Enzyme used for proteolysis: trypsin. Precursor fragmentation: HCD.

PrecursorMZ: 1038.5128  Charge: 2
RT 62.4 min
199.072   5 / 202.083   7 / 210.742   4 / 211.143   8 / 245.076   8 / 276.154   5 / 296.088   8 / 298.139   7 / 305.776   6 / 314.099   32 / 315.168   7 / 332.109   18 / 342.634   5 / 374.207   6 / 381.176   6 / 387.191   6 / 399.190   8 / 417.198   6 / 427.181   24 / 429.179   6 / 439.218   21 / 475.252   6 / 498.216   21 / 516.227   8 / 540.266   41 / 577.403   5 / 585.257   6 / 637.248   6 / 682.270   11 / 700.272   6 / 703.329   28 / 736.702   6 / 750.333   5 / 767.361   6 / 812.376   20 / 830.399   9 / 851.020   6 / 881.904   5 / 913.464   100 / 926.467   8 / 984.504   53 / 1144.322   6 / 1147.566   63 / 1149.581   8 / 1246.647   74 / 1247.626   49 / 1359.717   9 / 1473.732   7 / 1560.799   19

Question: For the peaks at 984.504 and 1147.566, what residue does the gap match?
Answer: The difference is 163.062, which corresponds to tyrosine (Y), residue mass 163.063.

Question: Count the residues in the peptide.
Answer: Peptide length = 18 residues.

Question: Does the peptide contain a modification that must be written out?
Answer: The answer is no.

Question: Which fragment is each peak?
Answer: 913.464 = y7; 1246.647 = y10; 1147.566 = y9; 984.504 = y8; 540.266 = y4; 314.099 = b3-H2O; 703.329 = y5; 427.181 = b4-H2O; 439.218 = y3; 498.216 = b5-H2O; 812.376 = b8-H2O; 1560.799 = y13; 332.109 = b3; 1359.717 = y11; 245.076 = b2; 211.143 = int. PL; 516.227 = b5; 202.083 = int. SN; 315.168 = int. SNI; 585.257 = b6-H2O; 475.252 = int. PLYT; 767.361 = int. PLYTYE; 374.207 = int. PLY; 700.272 = b7-NH3; 276.154 = y2

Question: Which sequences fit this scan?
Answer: {"EDSLASNIVYAPLYTYEK": "99%"}